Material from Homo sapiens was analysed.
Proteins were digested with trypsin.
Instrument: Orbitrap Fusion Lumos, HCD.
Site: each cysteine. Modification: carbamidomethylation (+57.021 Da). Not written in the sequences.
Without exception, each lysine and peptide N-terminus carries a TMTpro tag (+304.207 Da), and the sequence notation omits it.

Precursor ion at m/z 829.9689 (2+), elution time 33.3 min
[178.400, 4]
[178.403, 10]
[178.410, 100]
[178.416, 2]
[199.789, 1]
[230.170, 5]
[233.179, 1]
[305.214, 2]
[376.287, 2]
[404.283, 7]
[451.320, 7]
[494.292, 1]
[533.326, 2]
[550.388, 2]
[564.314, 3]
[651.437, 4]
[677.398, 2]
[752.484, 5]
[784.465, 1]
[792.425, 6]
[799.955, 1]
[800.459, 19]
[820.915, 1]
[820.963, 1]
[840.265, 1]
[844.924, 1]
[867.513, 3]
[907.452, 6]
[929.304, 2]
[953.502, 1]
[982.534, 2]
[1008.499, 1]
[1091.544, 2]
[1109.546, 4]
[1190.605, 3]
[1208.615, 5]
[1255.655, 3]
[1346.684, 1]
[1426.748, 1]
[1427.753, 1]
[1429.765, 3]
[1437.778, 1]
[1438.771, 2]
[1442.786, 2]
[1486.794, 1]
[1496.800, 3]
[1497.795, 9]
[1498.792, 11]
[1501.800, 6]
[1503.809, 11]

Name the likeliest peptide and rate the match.
VCLDDTTVK (very strong, 99%)

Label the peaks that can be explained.
305.21  whole tag
376.29  a1
404.28  b1
451.32  y1
550.39  y2
564.31  b2
651.44  y3
677.40  b3
752.48  y4
792.43  b4
820.96  precursor-H2O++
867.51  y5
907.45  b5
982.53  y6
1008.50  b6
1091.54  b7-H2O
1109.55  b7
1190.61  b8-H2O
1208.62  b8
1255.66  y8

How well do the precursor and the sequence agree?
Taking 829.9676 as the calculated m/z, the error equals +1.6 ppm.

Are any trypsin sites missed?
No missed sites.

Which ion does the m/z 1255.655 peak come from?
The identity of the m/z 1255.655 peak is y8: the last 8 residues (CLDDTTVK), charge 1+.

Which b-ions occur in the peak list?
b1, b2, b3, b4, b5, b6, b7 and b8.